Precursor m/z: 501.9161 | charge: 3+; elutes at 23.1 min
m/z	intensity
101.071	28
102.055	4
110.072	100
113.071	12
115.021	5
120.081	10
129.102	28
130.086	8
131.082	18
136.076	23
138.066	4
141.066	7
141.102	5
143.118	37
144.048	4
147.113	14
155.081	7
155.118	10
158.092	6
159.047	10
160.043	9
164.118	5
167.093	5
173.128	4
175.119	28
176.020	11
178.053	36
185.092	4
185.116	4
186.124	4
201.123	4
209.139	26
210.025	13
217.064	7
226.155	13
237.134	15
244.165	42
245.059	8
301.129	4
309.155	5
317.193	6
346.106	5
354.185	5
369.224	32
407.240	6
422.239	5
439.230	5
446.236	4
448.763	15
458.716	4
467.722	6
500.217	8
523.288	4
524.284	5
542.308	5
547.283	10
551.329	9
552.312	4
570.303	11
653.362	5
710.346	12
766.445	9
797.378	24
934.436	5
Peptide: HVGIYHSYTEAAR
Assignment confidence: 0.99
Chemical formula: C67H98N20O20; Calculated mass: 1502.7266 Da; Share of listed intensity explained: 38%; Cleavages seen: 9 of 12; Protein: Deltameth_res domain-containing protein (BOX15_Mlig015429g10, A0A267DFA6); Protein positions: 29-41; Neutral mass: 1502.726 Da; Stretches of unproven order: H1-V2, G3-I4
Ion assignments:
101.071	28	unknown
102.055	4	E immonium
110.072	100	H immonium
113.071	12	unknown
115.021	5	unknown
120.081	10	unknown
129.102	28	unknown
130.086	8	unknown
131.082	18	unknown
136.076	23	Y immonium
138.066	4	unknown
141.066	7	unknown
141.102	5	unknown
143.118	37	unknown
144.048	4	unknown
147.113	14	unknown
155.081	7	unknown
155.118	10	unknown
158.092	6	y(1)-NH3
159.047	10	unknown
160.043	9	unknown
164.118	5	unknown
167.093	5	unknown
173.128	4	unknown
175.119	28	y(1)
176.020	11	unknown
178.053	36	unknown
185.092	4	unknown
185.116	4	unknown
186.124	4	unknown
201.123	4	unknown
209.139	26	a(2)
210.025	13	unknown
217.064	7	unknown
226.155	13	unknown
237.134	15	b(2)
244.165	42	unknown
245.059	8	unknown
301.129	4	unknown
309.155	5	unknown
317.193	6	y(3)
346.106	5	unknown
354.185	5	b(6)^2
369.224	32	unknown
407.240	6	b(4)
422.239	5	unknown
439.230	5	unknown
446.236	4	y(4)
448.763	15	unknown
458.716	4	y(8)-H2O^2
467.722	6	y(8)^2
500.217	8	unknown
523.288	4	unknown
524.284	5	unknown
542.308	5	a(5)
547.283	10	y(5)
551.329	9	unknown
552.312	4	unknown
570.303	11	b(5)
653.362	5	unknown
710.346	12	y(6)
766.445	9	unknown
797.378	24	y(7)
934.436	5	y(8)

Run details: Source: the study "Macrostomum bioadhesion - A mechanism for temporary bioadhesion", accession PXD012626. Species sampled: Macrostomum lignano. The enzyme used for digestion was trypsin. Precursors were fragmented using HCD; instrument: Q Exactive.